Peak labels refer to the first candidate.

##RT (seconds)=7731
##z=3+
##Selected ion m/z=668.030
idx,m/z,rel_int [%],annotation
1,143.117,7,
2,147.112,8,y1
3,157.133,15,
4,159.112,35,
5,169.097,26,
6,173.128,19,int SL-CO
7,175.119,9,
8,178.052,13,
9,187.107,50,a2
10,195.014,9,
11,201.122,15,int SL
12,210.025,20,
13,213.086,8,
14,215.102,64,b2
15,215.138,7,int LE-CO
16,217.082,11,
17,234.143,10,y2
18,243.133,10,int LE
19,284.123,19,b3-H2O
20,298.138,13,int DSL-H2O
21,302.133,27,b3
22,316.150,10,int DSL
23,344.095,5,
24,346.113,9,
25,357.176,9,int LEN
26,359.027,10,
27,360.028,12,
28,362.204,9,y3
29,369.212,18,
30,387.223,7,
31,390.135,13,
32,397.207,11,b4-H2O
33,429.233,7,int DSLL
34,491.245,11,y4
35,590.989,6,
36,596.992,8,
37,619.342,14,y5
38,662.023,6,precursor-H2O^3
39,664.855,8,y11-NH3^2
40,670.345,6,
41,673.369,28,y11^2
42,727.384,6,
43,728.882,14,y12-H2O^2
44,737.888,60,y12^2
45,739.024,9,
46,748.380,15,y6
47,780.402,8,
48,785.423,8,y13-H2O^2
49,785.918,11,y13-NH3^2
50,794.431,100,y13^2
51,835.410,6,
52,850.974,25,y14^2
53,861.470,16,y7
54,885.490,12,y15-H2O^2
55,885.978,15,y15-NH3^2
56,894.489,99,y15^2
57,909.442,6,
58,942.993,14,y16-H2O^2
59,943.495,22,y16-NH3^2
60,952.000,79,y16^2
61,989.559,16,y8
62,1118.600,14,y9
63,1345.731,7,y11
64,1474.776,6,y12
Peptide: VDSLLENLEKIEKEQSK (prob. 99%)
PTMs: none | Formula: C86H148N22O32 | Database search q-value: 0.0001

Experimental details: Organisms in this study: Homo sapiens and Mus musculus. enzyme=trypsin. Analysis was carried out on Q Exactive.